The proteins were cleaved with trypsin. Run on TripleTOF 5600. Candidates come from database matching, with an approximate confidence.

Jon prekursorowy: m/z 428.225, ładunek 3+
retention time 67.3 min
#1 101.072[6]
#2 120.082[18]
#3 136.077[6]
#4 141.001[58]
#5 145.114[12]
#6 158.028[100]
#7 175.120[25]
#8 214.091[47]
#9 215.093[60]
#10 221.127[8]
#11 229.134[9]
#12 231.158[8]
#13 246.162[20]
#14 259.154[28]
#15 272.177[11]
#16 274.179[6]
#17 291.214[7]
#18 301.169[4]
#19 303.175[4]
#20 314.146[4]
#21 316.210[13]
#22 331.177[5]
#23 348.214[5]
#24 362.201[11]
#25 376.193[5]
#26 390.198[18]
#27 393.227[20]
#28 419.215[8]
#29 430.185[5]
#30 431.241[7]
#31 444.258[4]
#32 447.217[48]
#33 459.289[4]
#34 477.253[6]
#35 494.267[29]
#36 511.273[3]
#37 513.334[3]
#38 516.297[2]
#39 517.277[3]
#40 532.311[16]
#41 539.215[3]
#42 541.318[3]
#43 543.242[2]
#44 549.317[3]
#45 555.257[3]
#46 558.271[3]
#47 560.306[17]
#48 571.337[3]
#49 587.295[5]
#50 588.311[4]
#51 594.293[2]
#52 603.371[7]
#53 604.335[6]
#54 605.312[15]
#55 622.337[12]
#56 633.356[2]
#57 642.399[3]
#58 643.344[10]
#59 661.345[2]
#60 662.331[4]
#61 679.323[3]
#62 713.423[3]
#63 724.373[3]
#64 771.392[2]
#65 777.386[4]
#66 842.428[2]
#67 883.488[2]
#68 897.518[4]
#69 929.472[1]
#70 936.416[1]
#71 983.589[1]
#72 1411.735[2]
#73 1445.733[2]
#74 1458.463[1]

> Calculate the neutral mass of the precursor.
1281.653 Da, i.e. (m/z − 1.00728) × 3.

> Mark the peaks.
y1 +R = 175.120, y2 +A = 246.162, y3 +F = 393.227, y4 +T = 494.267, y5 +Q = 622.337, b1 +[iTRAQ4plex]-N = 259.154, b2 +M = 390.198, b3 +G = 447.217, b4 +L = 560.306, b5 +T = 661.345, y2-NH3 = 229.134, y3-NH3 = 376.193, y4-NH3 = 477.253, y5-H2O = 604.335, y5-NH3 = 605.312, b3-NH3 = 430.185, b5-H2O = 643.344, b6-H2O = 771.392, a1 = 231.158, a2 = 362.201, a3 = 419.215, a5 = 633.356, Imm-Q = 101.072, Imm-F = 120.082

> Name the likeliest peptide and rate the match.
[iTRAQ4plex]-NMGLTQTFAR
P(correct): 99%

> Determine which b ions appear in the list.
b1, b2, b3, b4 and b5.

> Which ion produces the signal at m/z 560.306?
The signal at m/z 560.306 is annotated b4: the first 4 residues (NMGL), charge 1+.

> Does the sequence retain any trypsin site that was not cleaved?
No.

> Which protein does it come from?
Probable inorganic carbon transporter subunit DabA (dabA, B5ERS0), residues 505 to 514.